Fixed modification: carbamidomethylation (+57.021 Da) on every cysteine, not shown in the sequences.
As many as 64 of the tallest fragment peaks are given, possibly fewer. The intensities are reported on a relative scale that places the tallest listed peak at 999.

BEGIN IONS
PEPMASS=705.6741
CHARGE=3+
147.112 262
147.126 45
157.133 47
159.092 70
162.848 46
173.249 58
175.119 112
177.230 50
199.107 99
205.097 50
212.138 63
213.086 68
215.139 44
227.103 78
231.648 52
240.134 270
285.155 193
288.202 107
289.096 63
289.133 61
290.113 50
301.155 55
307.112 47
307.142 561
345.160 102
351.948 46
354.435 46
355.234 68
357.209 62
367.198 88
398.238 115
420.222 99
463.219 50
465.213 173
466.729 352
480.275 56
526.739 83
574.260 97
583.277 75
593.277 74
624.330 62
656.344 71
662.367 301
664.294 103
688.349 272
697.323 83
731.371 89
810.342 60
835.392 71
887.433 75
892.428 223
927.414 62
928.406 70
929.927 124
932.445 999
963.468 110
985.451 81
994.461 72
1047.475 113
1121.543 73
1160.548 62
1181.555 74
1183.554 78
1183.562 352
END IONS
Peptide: KQYEDYKLDPELQSACK 0.99
Formula: C92H143N23O32S
Precursor error: +0.7 ppm
Intensity explained: 57%
Backbone bonds with an ion: 11 of 16
Protein match: Golgi apparatus protein 1 (NEMVEDRAFT_v1g81294, A7RHA9)
Residues: 818-834
Taxon: Nematostella vectensis
Fragment ions: y8 932.445 | y2 307.142 | b9 1183.562 | y8++ 466.729 | y6-H2O 688.349 | b2-NH3 240.134 | y1 147.112 | y4 465.213 | y15++ 929.927 | y9 1047.475 | b5 664.294 | int(PE-CO) 199.107 | b3 420.222 | y16-NH3++ 985.451 | int(PE) 227.103 | b9-H2O++ 583.277 | y5 593.277 | y7 835.392 | int(DP) 213.086 | y10 1160.548 | y2-H2O 289.133 | b6-NH3 810.342 | y2-NH3 290.113

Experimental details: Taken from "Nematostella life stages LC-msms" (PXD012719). This sample is of Nematostella vectensis origin. Protease: trypsin. For these measurements the instrument was Q Exactive. Fragment peaks have been charge-reduced to 1+ wherever their charge could be determined.